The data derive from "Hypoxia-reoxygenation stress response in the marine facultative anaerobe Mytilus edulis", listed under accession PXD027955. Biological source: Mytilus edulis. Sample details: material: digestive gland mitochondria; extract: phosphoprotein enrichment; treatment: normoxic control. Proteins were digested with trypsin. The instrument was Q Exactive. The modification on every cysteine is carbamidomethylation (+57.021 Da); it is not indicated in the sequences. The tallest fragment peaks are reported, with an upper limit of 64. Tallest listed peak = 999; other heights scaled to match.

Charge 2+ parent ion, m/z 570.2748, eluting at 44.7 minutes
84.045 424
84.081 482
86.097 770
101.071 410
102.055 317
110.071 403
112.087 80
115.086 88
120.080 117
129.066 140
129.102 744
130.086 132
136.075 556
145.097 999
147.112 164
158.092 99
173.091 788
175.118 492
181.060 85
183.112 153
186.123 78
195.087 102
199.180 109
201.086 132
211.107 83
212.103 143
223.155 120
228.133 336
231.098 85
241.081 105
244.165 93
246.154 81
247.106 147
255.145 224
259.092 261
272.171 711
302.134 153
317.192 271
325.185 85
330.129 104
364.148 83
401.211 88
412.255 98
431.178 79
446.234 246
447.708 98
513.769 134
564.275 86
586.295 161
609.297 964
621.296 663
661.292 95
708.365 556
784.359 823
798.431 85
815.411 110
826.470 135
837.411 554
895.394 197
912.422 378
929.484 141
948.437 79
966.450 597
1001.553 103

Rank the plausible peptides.
GAVQYGYEPR (confidence 99%)

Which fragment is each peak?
[(175.118, "y1+"), (272.171, "y2+"), (401.211, "y3+"), (564.275, "y4+"), (621.296, "y5+"), (784.359, "y6+"), (912.422, "y7+"), (129.066, "b2+"), (228.133, "b3+"), (158.092, "y1-NH3+"), (255.145, "y2-NH3+"), (895.394, "y7-NH3+"), (447.708, "y7-H2O++"), (101.071, "a2+"), (84.045, "E-H2O immonium"), (102.055, "E immonium"), (112.087, "R-NH3 immonium"), (136.075, "Y immonium")]
Further peaks fit a co-eluting peptide: TAEEVYEAAR/2 at m/z 569.77, with b2+ 173.091, y2+ 246.154, b3+ 302.134, y3+ 317.192, b4+ 431.178, y4+ 446.234, y5+ 609.297, y6+ 708.365, y7+ 837.411, y8+ 966.450